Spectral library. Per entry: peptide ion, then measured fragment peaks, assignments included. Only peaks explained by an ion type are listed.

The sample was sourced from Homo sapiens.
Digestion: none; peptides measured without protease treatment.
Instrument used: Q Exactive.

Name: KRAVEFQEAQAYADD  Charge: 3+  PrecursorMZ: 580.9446
    120.08 = 47 immonium F
    134.04 = 245 y1
    136.08 = 352 immonium Y
    159.08 = 37 int AD-CO
    187.07 = 101 int AD
    200.10 = 42 int AQ
    207.11 = 46 int AY-CO
    231.06 = 79 y2-H2O
    235.11 = 51 int AY
    249.07 = 344 y2
    258.11 = 39 int QE
    276.13 = 32 int FQ
    311.14 = 42 int QEA-H2O
    320.11 = 56 y3
    329.15 = 39 int QEA
    350.13 = 75 int YAD
    521.28 = 36 b9-H2O^2
    584.35 = 36 b5
    620.83 = 74 b11-H2O^2
    702.86 = 33 b12-NH3^2
    731.42 = 38 b6
    859.47 = 42 b7
    988.53 = 173 b8
    1042.53 = 106 b9-NH3
    1059.56 = 359 b9
    1170.59 = 70 b10-NH3
    1187.61 = 517 b10
    1230.66 = 117 a11
    1241.63 = 163 b11-NH3
    1258.66 = 999 b11
    1393.73 = 102 a12
    1421.71 = 313 b12
    1492.77 = 66 b13
    1607.77 = 76 b14
Confidence in the match: secure, 99%

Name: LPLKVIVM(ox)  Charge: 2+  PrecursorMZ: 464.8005
    166.05 = 999 y1
    183.15 = 151 a2
    211.14 = 99 b2
    265.12 = 138 y2
    339.24 = 86 int PLK
    378.21 = 38 y3
    438.31 = 137 int PLKV
    440.32 = 49 int KVIV
    523.40 = 32 a5
    541.37 = 33 y5-CH4SO
    551.39 = 231 b5
    605.37 = 228 y5
    650.46 = 241 int PLKVIV
    664.48 = 75 b6
    718.45 = 370 y6
    751.51 = 284 y7-CH4SO
    763.54 = 65 b7
    815.51 = 986 y7
Confidence in the match: secure, 99%

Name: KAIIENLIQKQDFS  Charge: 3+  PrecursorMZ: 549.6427
    243.13 = 52 int IE
    253.12 = 67 y2
    313.22 = 86 b3
    357.18 = 50 int IEN
    385.22 = 54 int QKQ
    391.16 = 52 int QDF
    426.31 = 134 b4
    470.26 = 55 int IIEN
    500.25 = 110 int QKQD
    555.35 = 131 b5
    624.29 = 203 y5
    652.37 = 274 b6-NH3
    669.39 = 886 b6
    734.34 = 199 y6-H2O
    735.33 = 299 y6-NH3
    752.36 = 438 y6
    754.48 = 54 a7
    764.47 = 53 b7-H2O
    765.45 = 152 b7-NH3
    782.48 = 999 b7
    865.45 = 123 y7
    895.56 = 163 b8
    1023.62 = 148 b9
    1377.76 = 225 b12-NH3
    1394.80 = 746 b12
Confidence in the match: secure, 99%

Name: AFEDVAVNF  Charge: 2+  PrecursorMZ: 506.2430
    166.09 = 999 y1
    191.12 = 792 a2
    219.11 = 550 b2
    262.12 = 104 y2-H2O
    263.10 = 671 y2-NH3
    280.13 = 775 y2
    285.16 = 105 int AVN
    286.14 = 350 int DVA
    326.13 = 125 int EDV-H2O
    344.14 = 224 int EDV
    348.15 = 147 b3
    385.21 = 103 int DVAV
    392.15 = 453 int FED
    415.18 = 345 int EDVA
    463.18 = 545 b4
    534.26 = 252 a5
    562.25 = 530 b5
    605.30 = 102 a6
    615.27 = 116 b6-H2O
    633.29 = 687 b6
Confidence in the match: secure, 99%

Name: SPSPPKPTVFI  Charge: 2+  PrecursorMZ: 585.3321
    132.10 = 240 y1
    157.10 = 277 a2
    185.09 = 382 b2
    226.16 = 59 int PK
    254.11 = 84 b3-H2O
    272.12 = 192 b3
    279.17 = 580 y2
    323.21 = 203 int PPK
    410.24 = 41 int SPPK
    437.25 = 60 b9-H2O^2
    445.24 = 34 int PTVF
    594.33 = 36 b6
    620.38 = 300 int PPKPTV
    670.40 = 50 int PKPTVF
    704.43 = 44 y6
    774.41 = 63 b8-H2O
    792.42 = 125 b8
    801.49 = 265 y7
    863.50 = 177 a9
    873.48 = 78 b9-H2O
    891.49 = 891 b9
    898.54 = 999 y8
    985.57 = 274 y9
    1038.56 = 360 b10
Confidence in the match: secure, 99%

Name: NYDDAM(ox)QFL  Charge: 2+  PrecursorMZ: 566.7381
    132.10 = 475 y1
    136.08 = 704 immonium Y
    250.12 = 999 a2
    276.10 = 257 int M(ox)Q
    278.11 = 315 b2
    279.17 = 476 y2
    302.10 = 174 int DDA
    334.10 = 101 int DAM(ox)
    347.14 = 137 int AM(ox)Q
    389.22 = 129 y3-H2O
    393.14 = 102 b3
    449.13 = 240 int DDAM(ox)
    508.17 = 163 b4
    562.17 = 196 b5-NH3
    579.20 = 743 b5
    662.24 = 149 b6-CH4SO
    708.23 = 96 b6-H2O
    709.22 = 229 b6-NH3
    726.24 = 890 b6
    790.30 = 135 b7-CH4SO
    836.29 = 77 b7-H2O
    837.28 = 113 b7-NH3
    854.29 = 299 b7
Confidence in the match: secure, 99%